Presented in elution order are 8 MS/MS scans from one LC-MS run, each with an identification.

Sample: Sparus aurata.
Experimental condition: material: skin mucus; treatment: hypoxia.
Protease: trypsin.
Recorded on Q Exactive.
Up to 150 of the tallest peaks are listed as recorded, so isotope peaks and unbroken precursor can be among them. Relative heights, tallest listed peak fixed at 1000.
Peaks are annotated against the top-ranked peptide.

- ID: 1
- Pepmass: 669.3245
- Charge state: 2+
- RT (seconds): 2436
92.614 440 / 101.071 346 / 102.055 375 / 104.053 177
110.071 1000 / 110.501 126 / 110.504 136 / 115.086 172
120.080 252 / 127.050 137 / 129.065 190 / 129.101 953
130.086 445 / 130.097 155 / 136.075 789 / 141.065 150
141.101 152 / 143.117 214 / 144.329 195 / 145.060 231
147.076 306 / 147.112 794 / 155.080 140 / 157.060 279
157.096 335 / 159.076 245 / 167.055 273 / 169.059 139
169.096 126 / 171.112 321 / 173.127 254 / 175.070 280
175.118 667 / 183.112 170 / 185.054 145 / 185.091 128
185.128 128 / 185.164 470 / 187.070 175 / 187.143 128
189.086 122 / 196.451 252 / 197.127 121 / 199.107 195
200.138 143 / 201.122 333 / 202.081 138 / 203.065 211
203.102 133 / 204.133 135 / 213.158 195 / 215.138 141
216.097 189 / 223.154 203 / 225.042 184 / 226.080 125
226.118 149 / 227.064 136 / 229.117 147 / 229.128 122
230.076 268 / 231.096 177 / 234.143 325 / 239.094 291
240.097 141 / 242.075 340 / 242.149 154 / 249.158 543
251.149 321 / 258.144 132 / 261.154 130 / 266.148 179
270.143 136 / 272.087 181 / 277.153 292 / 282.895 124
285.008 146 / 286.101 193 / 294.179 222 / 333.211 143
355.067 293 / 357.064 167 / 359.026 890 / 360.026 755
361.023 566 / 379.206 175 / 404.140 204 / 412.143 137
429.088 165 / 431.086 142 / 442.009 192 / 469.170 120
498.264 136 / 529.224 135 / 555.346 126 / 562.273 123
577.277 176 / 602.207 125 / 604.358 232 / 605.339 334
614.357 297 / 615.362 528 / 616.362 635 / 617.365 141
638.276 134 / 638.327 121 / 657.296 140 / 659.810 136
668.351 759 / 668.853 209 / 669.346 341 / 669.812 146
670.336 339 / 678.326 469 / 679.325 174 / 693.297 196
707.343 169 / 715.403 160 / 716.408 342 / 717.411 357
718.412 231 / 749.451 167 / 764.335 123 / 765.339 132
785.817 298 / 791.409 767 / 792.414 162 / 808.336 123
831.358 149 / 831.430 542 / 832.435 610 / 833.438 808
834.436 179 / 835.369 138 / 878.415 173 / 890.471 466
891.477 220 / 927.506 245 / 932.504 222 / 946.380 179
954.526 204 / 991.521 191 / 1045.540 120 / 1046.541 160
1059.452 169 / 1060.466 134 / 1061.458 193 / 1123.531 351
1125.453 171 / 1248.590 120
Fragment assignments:
147.112: y1 +K
333.211: y3 +SV
577.277: y5 +ED
678.326: y6 +T
791.409: y7 +L
890.471: y8 +V
991.521: y9 +T
145.060: b2 +GS
129.101: y1-H2O
130.086: y1-NH3
127.050: b2-H2O
242.075: b3-H2O
529.224: b6-H2O
102.055: E immonium
679.325: y6 M+1
792.414: y7 M+1
891.477: y8 M+1
Proposed peptide: GSDSTVLTEDSVK, probability 90%
PTMs: none
Intensity explained: 16%
Bond coverage: 8 of 12
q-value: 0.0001

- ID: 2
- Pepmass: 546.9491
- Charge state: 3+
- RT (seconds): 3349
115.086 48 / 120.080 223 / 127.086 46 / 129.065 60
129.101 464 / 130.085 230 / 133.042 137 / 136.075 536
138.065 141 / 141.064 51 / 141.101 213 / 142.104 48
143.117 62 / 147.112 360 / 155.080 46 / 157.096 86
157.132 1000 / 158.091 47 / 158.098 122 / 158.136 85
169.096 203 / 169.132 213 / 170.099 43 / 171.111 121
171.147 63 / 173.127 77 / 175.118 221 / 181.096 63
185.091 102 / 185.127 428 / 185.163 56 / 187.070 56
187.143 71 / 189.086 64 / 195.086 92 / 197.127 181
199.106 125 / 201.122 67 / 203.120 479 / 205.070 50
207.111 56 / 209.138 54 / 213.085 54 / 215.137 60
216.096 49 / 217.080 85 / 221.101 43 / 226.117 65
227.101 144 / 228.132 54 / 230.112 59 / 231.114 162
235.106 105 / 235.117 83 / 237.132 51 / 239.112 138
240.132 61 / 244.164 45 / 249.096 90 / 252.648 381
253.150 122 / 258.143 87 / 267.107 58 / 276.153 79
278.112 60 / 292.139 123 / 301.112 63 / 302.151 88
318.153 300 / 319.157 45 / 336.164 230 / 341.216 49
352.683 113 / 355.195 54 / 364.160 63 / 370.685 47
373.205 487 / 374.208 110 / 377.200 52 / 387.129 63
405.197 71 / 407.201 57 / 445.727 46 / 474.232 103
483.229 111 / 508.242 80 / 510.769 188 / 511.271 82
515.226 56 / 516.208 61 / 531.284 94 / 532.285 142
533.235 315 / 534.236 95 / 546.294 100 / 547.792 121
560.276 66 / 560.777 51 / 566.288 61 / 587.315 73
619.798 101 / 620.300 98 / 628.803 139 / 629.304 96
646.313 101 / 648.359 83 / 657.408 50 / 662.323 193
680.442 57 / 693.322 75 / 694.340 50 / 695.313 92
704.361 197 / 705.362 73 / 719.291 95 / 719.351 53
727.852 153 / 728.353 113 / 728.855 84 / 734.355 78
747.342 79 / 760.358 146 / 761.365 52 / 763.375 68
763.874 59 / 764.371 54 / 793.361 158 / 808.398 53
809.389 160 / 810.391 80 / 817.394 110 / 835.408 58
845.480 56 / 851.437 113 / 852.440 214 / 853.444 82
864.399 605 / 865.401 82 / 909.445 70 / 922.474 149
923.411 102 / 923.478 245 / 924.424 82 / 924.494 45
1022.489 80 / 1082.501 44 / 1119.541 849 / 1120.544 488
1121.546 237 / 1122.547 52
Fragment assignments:
147.112: y1 +K
276.153: y2 +E
373.205: y3 +P
533.235: y4 +C[Carbamidomethyl]
646.313: y5 +I
760.358: y6 +N
1022.489: y8 +VY
1119.541: y9 +P
560.276: y9^2
628.803: y10^2 +H
727.852: y12^2 +PT
763.375: y13^2 +A
185.127: b2 +LA
129.101: y1-H2O
130.085: y1-NH3
258.143: y2-H2O
355.195: y3-H2O
515.226: y4-H2O
516.208: y4-NH3
619.798: y10-H2O^2
157.132: a2
318.153: internal PTH-H2O
336.164: internal PTH
387.129: internal C[Carbamidomethyl]PE
407.201: internal APTH
474.232: internal PVYN
532.285: internal PTHPV
587.315: internal PVYNI
747.342: internal PVYNIC[Carbamidomethyl]
133.042: C(cam) immonium
136.075: Y immonium
158.136: a2 M+1
319.157: internal PTH-H2O M+1
374.208: y3 M+1
534.236: y4 M+1
560.777: y9^2 M+1
620.300: y10-H2O^2 M+1
629.304: y10^2 M+1
728.353: y12^2 M+1
728.855: y12^2 M+2
761.365: y6 M+1
763.874: y13^2 M+1
764.371: y13^2 M+2
1120.544: y9 M+1
1121.546: y9 M+2
1122.547: y9 M+3
Proposed peptide: LAPTHPVYNIC[Carbamidomethyl]PEK, probability 99%
PTMs: carbamidomethylation on C11
Intensity explained: 45%
Bond coverage: 11 of 13
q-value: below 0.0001

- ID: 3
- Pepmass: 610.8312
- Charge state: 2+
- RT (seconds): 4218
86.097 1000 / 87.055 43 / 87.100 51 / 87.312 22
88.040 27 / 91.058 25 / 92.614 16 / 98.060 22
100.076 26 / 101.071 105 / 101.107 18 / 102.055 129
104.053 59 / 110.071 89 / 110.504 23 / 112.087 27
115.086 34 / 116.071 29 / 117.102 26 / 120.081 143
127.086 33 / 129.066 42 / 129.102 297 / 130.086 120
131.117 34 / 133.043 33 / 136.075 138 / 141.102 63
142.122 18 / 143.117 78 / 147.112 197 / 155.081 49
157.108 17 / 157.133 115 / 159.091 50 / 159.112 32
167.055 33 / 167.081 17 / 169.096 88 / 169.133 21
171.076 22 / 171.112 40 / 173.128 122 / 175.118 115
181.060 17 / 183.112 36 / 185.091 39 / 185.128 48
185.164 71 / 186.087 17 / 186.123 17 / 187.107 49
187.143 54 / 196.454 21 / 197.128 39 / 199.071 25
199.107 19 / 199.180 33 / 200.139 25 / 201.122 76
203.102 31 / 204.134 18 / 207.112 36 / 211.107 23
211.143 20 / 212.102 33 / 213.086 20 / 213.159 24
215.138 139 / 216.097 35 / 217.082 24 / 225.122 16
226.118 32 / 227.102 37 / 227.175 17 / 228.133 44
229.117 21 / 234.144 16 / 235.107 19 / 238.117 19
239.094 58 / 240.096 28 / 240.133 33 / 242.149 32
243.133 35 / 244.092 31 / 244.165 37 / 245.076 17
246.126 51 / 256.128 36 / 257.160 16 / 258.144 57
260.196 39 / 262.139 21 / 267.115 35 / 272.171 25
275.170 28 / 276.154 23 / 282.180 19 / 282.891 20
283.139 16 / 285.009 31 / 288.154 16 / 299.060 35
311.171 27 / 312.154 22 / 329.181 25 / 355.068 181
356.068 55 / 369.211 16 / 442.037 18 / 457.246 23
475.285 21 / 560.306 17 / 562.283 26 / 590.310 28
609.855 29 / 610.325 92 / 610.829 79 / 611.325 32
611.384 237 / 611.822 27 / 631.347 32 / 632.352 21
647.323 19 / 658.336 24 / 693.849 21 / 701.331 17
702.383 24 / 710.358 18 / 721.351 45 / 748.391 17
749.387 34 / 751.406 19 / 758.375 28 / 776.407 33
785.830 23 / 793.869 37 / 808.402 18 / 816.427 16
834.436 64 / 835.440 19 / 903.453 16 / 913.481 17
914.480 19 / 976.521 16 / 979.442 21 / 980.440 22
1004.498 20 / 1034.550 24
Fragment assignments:
147.112: y1 +K
260.196: y2 +L
475.285: y4 +QS
590.310: y5 +D
721.351: y6 +M
834.436: y7 +I
1034.550: y9 +SI
187.107: b2 +VS
631.347: b6
129.102: y1-H2O
130.086: y1-NH3
816.427: y7-H2O
169.096: b2-H2O
256.128: b3-H2O
369.211: b4-H2O
159.112: a2
610.829: parent^2
288.154: internal SSI
311.171: internal QSL-H2O
329.181: internal QSL
86.097: L/I immonium
88.040: D immonium
101.071: Q immonium
101.107: K immonium
104.053: M immonium
87.100: L/I immonium M+1
632.352: b6 M+1
835.440: y7 M+1
Proposed peptide: VSSIIMDQSLK, probability 99%
PTMs: none
Intensity explained: 35%
Bond coverage: 7 of 10
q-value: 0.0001

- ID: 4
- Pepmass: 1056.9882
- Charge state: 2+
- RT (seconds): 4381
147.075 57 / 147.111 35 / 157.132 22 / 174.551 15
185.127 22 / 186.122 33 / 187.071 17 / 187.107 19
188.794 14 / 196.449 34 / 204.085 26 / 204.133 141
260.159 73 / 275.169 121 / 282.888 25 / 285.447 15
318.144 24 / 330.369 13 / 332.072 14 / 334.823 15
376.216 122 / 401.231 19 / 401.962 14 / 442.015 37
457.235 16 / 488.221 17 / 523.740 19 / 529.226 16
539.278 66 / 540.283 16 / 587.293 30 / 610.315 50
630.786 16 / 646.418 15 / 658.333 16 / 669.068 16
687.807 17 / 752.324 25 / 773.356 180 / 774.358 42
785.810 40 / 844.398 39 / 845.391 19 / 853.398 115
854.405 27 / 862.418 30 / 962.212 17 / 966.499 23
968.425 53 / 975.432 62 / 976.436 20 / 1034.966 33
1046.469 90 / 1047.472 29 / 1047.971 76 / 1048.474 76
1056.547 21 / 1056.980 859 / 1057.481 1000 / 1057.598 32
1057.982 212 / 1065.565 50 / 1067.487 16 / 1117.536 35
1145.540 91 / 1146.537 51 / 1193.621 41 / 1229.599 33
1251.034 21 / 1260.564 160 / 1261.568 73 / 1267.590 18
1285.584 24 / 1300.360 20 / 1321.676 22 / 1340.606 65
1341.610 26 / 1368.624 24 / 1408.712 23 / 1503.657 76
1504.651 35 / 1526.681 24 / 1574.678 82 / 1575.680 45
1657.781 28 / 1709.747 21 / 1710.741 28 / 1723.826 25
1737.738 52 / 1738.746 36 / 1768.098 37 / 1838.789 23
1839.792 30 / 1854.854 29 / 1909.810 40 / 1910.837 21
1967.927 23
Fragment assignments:
147.111: y1 +K
204.133: y2 +G
275.169: y3 +A
376.216: y4 +T
539.278: y5 +Y
610.315: y6 +A
853.398: y9 +GGE
968.425: y10 +D
1067.487: y11 +V
1340.606: y14 +AMA
1526.681: y16 +AD
401.231: b3 +IMR
587.293: b5 +GE
658.333: b6 +A
773.356: b7 +D
844.398: b8 +A
975.432: b9 +M
1046.469: b10 +A
523.740: b10^2
1145.540: b11 +V
1260.564: b12 +D
630.786: b12^2
687.807: b14^2 +GG
1503.657: b15 +E
752.324: b15^2
1574.678: b16 +A
1737.738: b17 +Y
1838.789: b18 +T
1909.810: b19 +A
186.122: y2-H2O
187.107: y2-NH3
1117.536: a11
1709.747: a17
1047.971: parent-H2O^2
1056.980: parent^2
187.071: internal GE
540.283: y5 M+1
774.358: b7 M+1
854.405: y9 M+1
976.436: b9 M+1
1047.472: b10 M+1
1048.474: parent-H2O^2 M+1
1057.481: parent^2 M+1
1057.982: parent^2 M+2
1146.537: b11 M+1
1261.568: b12 M+1
1341.610: y14 M+1
1504.651: b15 M+1
1575.680: b16 M+1
1710.741: a17 M+1
1738.746: b17 M+1
1839.792: b18 M+1
Proposed peptide: IMRGEADAMAVDGGEAYTAGK, probability 99%
PTMs: none
Intensity explained: 80%
Bond coverage: 16 of 20
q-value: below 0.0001

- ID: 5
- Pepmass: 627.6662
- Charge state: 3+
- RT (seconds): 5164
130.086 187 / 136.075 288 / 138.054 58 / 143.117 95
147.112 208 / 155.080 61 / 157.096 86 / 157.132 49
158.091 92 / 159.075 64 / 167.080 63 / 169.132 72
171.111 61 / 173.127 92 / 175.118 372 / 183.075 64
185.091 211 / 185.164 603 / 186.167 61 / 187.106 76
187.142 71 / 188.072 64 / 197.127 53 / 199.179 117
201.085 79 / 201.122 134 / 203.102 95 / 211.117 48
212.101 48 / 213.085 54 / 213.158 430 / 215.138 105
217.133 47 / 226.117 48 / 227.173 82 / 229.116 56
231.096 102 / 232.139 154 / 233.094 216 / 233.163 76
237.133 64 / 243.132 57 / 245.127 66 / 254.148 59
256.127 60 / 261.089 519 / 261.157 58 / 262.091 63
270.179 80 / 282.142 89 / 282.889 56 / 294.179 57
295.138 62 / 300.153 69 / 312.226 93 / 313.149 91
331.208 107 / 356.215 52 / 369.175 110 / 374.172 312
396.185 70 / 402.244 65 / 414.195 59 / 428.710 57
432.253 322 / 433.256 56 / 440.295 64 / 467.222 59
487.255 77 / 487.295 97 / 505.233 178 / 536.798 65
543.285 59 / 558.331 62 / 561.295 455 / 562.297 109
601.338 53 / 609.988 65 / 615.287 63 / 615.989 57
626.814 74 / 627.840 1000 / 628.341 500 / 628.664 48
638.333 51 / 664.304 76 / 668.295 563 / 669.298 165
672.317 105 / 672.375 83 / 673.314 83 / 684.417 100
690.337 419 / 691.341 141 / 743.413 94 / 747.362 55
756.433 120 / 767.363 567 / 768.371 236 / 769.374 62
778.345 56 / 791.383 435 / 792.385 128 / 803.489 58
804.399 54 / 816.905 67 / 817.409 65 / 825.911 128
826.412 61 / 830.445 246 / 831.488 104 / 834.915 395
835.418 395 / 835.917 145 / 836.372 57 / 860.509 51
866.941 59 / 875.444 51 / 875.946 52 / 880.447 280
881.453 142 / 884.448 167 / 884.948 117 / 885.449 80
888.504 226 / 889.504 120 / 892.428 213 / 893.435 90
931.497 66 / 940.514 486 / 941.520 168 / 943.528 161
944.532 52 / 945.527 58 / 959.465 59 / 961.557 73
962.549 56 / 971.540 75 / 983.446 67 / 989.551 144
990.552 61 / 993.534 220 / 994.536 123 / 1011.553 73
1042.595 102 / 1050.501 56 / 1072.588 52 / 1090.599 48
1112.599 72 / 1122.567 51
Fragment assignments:
175.118: y1 +R
232.139: y2 +G
331.208: y3 +V
432.253: y4 +T
561.295: y5 +E
690.337: y6 +E
791.383: y7 +T
892.428: y8 +T
1050.501: y10 +GT
834.915: y15^2
884.448: y16^2 +V
213.158: b2 +IV
440.295: b4 +AR
684.417: b6 +PF
831.488: b7 +F
888.504: b8 +G
989.551: b9 +T
1090.599: b10 +T
158.091: y1-NH3
543.285: y5-H2O
664.304: y12-NH3^2
825.911: y15-H2O^2
875.444: y16-H2O^2
971.540: b9-H2O
1072.588: b10-H2O
536.798: b10-H2O^2
816.905: b15-NH3^2
185.164: a2
803.489: a7
860.509: a8
961.557: a9
186.167: a2 M+1
433.256: y4 M+1
562.297: y5 M+1
691.341: y6 M+1
792.385: y7 M+1
817.409: b15-NH3^2 M+1
826.412: y15-H2O^2 M+1
835.418: y15^2 M+1
835.917: y15^2 M+2
875.946: y16-H2O^2 M+1
884.948: y16^2 M+1
885.449: y16^2 M+2
889.504: b8 M+1
893.435: y8 M+1
990.552: b9 M+1
Proposed peptide: IVARPFFGTTTEETVGR, probability 99%
PTMs: none
Intensity explained: 37%
Bond coverage: 14 of 16
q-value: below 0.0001

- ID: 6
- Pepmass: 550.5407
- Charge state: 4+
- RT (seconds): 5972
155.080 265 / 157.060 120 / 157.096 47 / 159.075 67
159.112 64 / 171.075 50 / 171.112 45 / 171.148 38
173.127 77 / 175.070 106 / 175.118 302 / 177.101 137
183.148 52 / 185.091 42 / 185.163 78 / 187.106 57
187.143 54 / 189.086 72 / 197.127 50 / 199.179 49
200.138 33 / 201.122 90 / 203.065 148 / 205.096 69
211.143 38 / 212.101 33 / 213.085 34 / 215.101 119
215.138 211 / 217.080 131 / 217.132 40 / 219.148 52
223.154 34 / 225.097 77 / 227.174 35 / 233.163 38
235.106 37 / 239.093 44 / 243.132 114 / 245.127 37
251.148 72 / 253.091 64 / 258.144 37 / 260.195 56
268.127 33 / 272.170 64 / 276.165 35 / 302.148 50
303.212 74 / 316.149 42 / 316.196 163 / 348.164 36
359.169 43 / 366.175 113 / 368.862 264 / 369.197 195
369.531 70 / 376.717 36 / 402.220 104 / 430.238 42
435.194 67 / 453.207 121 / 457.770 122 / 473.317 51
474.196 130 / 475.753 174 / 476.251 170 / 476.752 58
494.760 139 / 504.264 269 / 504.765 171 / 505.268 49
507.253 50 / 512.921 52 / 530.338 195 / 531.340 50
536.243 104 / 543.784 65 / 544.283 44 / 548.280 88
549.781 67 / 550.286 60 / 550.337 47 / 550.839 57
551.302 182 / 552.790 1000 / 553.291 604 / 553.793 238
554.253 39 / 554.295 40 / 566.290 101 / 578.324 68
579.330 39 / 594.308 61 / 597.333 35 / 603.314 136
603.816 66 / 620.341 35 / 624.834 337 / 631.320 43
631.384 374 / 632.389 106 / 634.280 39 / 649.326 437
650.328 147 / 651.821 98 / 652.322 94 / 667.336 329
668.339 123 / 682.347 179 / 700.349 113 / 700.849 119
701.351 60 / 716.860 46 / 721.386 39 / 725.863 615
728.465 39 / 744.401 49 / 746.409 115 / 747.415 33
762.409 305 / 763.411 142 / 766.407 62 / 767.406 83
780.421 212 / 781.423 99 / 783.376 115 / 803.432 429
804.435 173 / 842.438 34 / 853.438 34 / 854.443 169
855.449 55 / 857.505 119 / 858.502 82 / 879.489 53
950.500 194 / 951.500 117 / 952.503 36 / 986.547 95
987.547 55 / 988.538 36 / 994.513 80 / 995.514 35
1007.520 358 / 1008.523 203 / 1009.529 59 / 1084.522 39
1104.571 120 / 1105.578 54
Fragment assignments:
175.118: y1 +R
303.212: y2 +K
473.317: y4 +GI
530.338: y5 +G
631.384: y6 +T
316.196: y6^2
746.409: y7 +D
803.432: y8 +G
402.220: y8^2
950.500: y9 +F
475.753: y9^2
1007.520: y10 +G
504.264: y10^2
1104.571: y11 +P
552.790: y11^2
368.862: y11^3
603.314: y12^2 +T
366.175: b3 +IDH
453.207: b4 +S
566.290: b5 +L
667.336: b6 +T
780.421: b7 +I
879.489: b8 +V
994.513: b9 +D
548.280: b10^2 +T
200.138: y3-NH3^2
543.784: y11-H2O^2
594.308: y12-H2O^2
651.821: y13-H2O^2
348.164: b3-H2O
435.194: b4-H2O
649.326: b6-H2O
762.409: b7-H2O
201.122: a2
155.080: internal PG
159.075: internal TG
171.112: internal GI
177.101: internal GF-CO
187.106: internal VD-CO
187.143: internal LT-CO
189.086: internal DT-CO
197.127: internal LT-H2O
205.096: internal GF
215.101: internal VD
215.138: internal LT
217.080: internal DT
225.097: internal HS
253.091: internal DH
302.148: internal PGF
316.149: internal VDT
359.169: internal PGFG
474.196: internal PGFGD
369.197: y11^3 M+1
369.531: y11^3 M+2
476.251: y9^2 M+1
476.752: y9^2 M+2
504.765: y10^2 M+1
505.268: y10^2 M+2
531.340: y5 M+1
544.283: y11-H2O^2 M+1
553.291: y11^2 M+1
553.793: y11^2 M+2
554.295: y11^2 M+3
603.816: y12^2 M+1
632.389: y6 M+1
650.328: b6-H2O M+1
652.322: y13-H2O^2 M+1
668.339: b6 M+1
747.415: y7 M+1
763.411: b7-H2O M+1
781.423: b7 M+1
804.435: y8 M+1
951.500: y9 M+1
952.503: y9 M+2
995.514: b9 M+1
1008.523: y10 M+1
1009.529: y10 M+2
1105.578: y11 M+1
Proposed peptide: IDHSLTIVDTPGFGDTGGIKR, probability 99%
PTMs: none
Intensity explained: 67%
Bond coverage: 17 of 20
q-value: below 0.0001

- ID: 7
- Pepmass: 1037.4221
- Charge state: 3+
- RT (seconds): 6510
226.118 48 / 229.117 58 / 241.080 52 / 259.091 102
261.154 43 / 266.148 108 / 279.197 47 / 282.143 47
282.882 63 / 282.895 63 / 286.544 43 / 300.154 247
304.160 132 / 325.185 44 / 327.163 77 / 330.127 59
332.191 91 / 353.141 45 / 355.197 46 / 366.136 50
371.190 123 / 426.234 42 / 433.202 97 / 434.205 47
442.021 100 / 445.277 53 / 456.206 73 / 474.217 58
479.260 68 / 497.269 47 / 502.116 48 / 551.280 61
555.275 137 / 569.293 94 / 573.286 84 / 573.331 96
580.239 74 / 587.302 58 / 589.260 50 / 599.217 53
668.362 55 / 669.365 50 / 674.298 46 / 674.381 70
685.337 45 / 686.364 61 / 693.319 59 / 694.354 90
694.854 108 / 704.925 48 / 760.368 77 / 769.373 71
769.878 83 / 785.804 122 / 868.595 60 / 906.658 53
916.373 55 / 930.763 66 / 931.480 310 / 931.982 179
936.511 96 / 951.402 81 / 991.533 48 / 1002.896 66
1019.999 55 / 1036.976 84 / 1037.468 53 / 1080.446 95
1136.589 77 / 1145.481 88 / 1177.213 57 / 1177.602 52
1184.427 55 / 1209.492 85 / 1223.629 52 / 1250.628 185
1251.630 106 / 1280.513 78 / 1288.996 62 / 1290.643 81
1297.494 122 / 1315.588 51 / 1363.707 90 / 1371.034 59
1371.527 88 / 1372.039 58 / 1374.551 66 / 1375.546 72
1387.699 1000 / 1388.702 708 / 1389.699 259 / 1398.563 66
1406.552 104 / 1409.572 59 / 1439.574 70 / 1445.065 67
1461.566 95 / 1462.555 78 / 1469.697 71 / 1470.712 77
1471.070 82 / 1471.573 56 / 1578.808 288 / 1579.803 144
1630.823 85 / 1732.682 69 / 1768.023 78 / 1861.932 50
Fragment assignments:
304.160: y2 +ER
433.202: y3 +E
580.239: y4 +M[Oxidation]
693.319: y5 +L
951.402: y7 +EE
1080.446: y8 +E
1209.492: y9 +E
1280.513: y10 +A
1409.572: y11 +E
1002.896: y16^2
300.154: b3 +AVE
371.190: b4 +A
1732.682: y14-CH4SO
1461.566: y24-H2O^2
282.143: b3-H2O
434.205: y3 M+1
Proposed peptide: AVEAFNDTEEHAEEEEAEEEELM[Oxidation]EER, probability 90%
PTMs: oxidation on M23
Intensity explained: 14%
Bond coverage: 12 of 25
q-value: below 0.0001
Probable second peptide in the scan: AAAPSVSQINAEYVTQLANK (2+, m/z 1038.05): y2 261.154, y3 332.191, y4 445.277, b6 497.269, y5 573.331, y6 674.381, y8 936.511, y10 1136.589, y11 1250.628, y12 1363.707, y14 1578.808

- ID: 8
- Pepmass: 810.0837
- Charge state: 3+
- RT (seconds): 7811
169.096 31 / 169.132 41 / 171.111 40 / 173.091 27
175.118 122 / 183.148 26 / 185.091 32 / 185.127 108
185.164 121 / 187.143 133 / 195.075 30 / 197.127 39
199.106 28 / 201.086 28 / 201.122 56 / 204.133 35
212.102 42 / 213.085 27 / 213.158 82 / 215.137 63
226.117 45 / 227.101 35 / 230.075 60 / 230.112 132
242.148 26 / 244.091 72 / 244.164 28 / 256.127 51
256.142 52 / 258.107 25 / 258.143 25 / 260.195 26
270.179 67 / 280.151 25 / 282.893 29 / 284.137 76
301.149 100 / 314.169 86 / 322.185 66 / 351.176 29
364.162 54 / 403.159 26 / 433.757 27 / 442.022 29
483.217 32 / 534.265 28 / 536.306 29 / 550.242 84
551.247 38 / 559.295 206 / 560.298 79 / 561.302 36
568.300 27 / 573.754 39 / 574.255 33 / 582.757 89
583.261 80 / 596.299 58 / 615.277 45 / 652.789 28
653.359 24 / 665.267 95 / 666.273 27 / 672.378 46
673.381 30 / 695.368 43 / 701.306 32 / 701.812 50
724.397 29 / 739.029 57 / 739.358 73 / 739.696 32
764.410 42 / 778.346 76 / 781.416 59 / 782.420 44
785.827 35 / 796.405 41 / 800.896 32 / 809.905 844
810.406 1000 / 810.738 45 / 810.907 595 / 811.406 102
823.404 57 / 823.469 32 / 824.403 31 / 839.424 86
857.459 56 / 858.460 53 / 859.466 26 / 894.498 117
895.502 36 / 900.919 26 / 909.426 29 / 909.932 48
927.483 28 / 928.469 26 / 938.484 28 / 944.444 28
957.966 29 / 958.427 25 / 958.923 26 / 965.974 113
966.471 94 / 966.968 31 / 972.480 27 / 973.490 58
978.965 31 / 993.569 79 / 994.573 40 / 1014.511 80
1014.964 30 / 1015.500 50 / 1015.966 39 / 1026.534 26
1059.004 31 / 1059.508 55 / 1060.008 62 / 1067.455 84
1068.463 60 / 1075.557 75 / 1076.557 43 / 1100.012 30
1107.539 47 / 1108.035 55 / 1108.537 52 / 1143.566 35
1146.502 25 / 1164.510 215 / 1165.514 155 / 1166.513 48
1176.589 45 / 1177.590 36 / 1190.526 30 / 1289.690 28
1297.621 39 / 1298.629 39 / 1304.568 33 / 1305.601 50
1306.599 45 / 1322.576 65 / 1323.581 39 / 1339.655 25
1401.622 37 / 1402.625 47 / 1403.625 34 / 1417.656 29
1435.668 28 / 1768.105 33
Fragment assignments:
204.133: y2 +GK
364.162: y3 +C[Carbamidomethyl]
550.242: y4 +W
665.267: y5 +D
778.346: y6 +L
1067.455: y9 +GTM
1164.510: y10 +P
582.757: y10^2
1322.576: y12 +GT
1435.668: y13 +I
171.111: b2 +GI
653.359: b6
781.416: b7 +Q
894.498: b8 +I
993.569: b9 +V
1146.502: y10-H2O
573.754: y10-H2O^2
1304.568: y12-H2O
652.789: y12-H2O^2
1417.656: y13-H2O
944.444: y17-NH3^2
672.378: b13-H2O^2
256.127: internal GTP
483.217: internal PQEQ
596.299: internal PQEQI
615.277: internal PGTMLD
695.368: internal PQEQIV
551.247: y4 M+1
574.255: y10-H2O^2 M+1
583.261: y10^2 M+1
666.273: y5 M+1
782.420: b7 M+1
895.502: b8 M+1
994.573: b9 M+1
1068.463: y9 M+1
1165.514: y10 M+1
1166.513: y10 M+2
1323.581: y12 M+1
Proposed peptide: GIKPQEQIVIGTPGTMLDWC[Carbamidomethyl]GK, probability 99%
PTMs: carbamidomethylation on C20
Intensity explained: 22%
Bond coverage: 13 of 21
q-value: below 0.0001
Probable second peptide in the scan: IVGIGYNC[Carbamidomethyl]M[Oxidation]PNGC[Carbamidomethyl]DGQLPWTR (3+, m/z 808.70): y1 175.118, b2 213.158, b3 270.179, y4 559.295, y7 857.459, y8 972.480